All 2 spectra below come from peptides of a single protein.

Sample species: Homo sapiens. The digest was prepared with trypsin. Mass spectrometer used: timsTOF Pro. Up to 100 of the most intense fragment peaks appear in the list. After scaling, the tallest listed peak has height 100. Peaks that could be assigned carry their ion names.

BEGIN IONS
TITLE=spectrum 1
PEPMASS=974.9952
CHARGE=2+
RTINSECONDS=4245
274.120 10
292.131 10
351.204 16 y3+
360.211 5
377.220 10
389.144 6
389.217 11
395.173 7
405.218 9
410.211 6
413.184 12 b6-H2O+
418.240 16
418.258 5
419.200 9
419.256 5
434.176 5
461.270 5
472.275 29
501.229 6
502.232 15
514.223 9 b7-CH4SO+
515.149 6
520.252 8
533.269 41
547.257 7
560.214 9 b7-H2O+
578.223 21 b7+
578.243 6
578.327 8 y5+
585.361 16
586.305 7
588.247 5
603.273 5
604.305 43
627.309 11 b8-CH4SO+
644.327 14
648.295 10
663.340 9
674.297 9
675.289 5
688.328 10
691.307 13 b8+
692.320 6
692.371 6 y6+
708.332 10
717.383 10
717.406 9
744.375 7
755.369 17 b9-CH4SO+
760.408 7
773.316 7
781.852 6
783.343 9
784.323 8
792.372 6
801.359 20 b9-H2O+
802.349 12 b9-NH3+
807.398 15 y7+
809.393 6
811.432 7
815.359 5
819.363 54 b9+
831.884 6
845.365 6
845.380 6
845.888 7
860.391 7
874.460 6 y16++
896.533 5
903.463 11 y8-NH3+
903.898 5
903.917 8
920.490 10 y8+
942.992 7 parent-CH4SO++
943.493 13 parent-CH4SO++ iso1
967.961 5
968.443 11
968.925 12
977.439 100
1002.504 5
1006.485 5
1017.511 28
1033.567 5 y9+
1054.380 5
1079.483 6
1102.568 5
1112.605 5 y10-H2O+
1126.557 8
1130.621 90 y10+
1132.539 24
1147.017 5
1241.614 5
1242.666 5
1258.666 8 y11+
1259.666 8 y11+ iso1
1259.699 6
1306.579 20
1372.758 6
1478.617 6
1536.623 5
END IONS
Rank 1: GGSASAM[Oxidation]LQPLLDNQVGFK [high, 99%]

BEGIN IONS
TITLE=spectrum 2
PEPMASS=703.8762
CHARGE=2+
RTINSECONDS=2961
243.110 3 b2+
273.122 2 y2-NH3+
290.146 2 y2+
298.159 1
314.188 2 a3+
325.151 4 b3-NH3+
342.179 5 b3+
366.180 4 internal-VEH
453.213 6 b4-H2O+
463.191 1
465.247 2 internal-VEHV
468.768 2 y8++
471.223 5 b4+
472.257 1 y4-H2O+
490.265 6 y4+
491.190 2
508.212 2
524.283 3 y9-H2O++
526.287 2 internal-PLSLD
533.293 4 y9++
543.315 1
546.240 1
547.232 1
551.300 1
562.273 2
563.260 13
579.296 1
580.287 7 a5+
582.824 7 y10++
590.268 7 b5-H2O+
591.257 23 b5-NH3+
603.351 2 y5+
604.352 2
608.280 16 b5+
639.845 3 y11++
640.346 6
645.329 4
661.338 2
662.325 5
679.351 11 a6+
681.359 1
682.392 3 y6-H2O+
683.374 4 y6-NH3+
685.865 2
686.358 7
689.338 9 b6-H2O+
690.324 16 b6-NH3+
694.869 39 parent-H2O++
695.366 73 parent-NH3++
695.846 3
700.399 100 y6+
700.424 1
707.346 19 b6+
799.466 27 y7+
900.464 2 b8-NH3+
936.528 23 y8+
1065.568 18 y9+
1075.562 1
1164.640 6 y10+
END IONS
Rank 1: QNVEHVPLSLDR [high, 99%]

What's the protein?
Proteasome subunit beta type-1 (PSMB1, P20618).

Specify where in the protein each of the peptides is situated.
GGSASAMLQPLLDNQVGFK (166-184), QNVEHVPLSLDR (187-198).

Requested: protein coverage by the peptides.
The sequence coverage is 31 of 241 residues, equal to 13%.